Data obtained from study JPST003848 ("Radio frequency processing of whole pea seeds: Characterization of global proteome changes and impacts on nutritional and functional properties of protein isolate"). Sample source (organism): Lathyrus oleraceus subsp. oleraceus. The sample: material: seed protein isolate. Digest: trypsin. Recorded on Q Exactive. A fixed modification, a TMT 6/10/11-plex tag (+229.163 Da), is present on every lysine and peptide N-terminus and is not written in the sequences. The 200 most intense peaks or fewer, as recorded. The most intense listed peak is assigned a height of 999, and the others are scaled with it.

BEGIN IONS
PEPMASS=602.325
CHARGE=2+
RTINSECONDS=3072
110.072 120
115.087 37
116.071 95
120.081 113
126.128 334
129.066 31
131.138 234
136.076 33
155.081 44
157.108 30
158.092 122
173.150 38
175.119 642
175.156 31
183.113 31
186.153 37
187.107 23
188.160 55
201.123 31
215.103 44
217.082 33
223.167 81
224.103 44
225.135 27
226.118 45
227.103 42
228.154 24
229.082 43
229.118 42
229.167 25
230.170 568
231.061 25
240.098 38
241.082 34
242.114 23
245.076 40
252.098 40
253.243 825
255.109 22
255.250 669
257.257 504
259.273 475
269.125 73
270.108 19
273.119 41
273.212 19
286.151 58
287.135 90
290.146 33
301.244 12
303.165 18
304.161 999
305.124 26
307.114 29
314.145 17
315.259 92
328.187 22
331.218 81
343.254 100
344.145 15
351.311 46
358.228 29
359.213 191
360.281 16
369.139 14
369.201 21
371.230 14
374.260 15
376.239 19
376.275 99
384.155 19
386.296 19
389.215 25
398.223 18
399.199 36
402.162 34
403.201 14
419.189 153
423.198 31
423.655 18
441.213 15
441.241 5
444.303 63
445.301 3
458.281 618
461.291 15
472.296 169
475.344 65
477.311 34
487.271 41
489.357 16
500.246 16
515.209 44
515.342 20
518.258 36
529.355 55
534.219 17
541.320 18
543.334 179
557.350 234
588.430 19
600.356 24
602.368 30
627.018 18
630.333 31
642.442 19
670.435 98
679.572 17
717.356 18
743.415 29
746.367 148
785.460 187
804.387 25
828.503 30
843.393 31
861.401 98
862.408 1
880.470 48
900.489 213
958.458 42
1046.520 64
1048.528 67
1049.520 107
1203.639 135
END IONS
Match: LDVLDDER
Conf.: high
Runners-up: none
Modified residues: only the fixed ones; Formula: C48[13C]4H87N12[15N]O19; Intensity explained: 46%; Bonds covered: 7 of 7; Order taken from the database: none
Peak annotations: 126.128 (reporter ion), 131.138 (reporter ion), 157.108 (y(1)-H2O), 158.092 (y(1)-NH3), 175.119 (y(1)), 230.170 (tag ion), 286.151 (y(2)-H2O), 287.135 (y(2)-NH3), 304.161 (y(2)), 315.259 (a(1)), 328.187 (internal DVL), 343.254 (b(1)), 344.145 (internal LDD), 402.162 (y(3)-NH3), 419.189 (y(3)), 458.281 (b(2)), 529.355 (a(3)), 534.219 (y(4)), 557.350 (b(3)), 642.442 (a(4)), 670.435 (b(4)), 746.367 (y(6)), 785.460 (b(5)), 861.401 (y(7)), 862.408 (y(7) iso1), 900.489 (b(6)), 1203.639 (precursor)